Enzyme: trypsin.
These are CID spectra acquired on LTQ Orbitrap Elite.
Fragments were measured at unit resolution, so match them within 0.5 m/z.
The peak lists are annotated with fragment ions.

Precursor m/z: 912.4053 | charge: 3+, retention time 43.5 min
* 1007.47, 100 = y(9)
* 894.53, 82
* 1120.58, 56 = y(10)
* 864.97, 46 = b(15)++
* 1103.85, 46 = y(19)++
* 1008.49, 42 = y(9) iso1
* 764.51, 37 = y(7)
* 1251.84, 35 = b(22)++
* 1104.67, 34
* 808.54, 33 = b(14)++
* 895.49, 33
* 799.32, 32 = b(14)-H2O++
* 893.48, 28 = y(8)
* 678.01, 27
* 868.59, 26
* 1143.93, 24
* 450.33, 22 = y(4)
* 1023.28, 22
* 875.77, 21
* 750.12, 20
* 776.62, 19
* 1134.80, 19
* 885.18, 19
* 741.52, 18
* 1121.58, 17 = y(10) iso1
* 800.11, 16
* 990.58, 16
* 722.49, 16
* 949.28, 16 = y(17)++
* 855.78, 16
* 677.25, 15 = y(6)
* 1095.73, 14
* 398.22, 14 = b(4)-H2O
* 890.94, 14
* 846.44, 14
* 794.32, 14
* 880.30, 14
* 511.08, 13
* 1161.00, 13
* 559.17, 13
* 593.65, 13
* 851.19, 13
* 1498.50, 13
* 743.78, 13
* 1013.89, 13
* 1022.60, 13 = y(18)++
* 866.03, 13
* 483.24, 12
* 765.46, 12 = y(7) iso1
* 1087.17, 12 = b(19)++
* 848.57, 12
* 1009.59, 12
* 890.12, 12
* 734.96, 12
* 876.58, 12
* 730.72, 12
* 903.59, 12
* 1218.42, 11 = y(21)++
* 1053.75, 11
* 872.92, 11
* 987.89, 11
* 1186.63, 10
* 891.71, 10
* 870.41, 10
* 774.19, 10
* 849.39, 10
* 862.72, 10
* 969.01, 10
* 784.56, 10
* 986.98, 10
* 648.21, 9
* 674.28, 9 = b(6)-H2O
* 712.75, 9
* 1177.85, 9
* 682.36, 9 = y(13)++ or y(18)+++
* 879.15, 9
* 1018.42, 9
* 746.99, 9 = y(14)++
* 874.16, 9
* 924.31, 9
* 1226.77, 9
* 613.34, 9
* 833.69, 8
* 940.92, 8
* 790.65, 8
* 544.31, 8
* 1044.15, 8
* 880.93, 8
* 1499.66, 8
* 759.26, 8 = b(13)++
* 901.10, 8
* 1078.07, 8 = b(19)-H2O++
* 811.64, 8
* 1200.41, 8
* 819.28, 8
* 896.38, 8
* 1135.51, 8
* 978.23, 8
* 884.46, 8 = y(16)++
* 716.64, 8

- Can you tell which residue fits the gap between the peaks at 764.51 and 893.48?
  The step is 128.97; glutamate (E) has residue mass 129.04 and matches it.

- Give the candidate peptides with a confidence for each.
  EGNDLYM(+15.99)EM(+15.99)KESGVINESNLSESK
Certainty: 99%
Could also be: n/a

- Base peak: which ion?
  m/z: 1007.47 | Ion: y(9) | Description: the last 9 residues (NESNLSESK), charge 1+

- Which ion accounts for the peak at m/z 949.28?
  The ion y(17)++ gives the peak at m/z 949.28; it corresponds to the last 17 residues (EMKESGVINESNLSESK), charge 2+.